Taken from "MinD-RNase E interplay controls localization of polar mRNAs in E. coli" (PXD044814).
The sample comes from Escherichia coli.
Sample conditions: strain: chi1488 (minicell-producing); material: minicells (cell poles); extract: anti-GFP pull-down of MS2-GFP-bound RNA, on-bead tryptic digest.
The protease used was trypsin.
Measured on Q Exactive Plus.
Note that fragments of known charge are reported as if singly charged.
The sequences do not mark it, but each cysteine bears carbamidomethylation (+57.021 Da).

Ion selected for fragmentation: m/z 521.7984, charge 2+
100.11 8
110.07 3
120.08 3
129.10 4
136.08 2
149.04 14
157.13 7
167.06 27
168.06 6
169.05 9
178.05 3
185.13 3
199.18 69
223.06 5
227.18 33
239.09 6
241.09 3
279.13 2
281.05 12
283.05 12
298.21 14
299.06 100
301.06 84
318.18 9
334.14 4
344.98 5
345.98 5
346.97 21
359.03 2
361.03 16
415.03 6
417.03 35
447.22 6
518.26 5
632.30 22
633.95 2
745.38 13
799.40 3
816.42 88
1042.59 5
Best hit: LIAINAENGK, probability 0.99
PTMs: none
Molecular formula: C45H79N13O15
Calculated mass: 1041.5819 Da
Stretches of unproven order: N8-K10
Matched peaks:
mz,ion
129.10,y1-H2O
199.18,a2
227.18,b2
298.21,b3
318.18,y3
447.22,y4
518.26,y5
632.30,y6
799.40,y8-NH3
816.42,y8
1042.59,precursor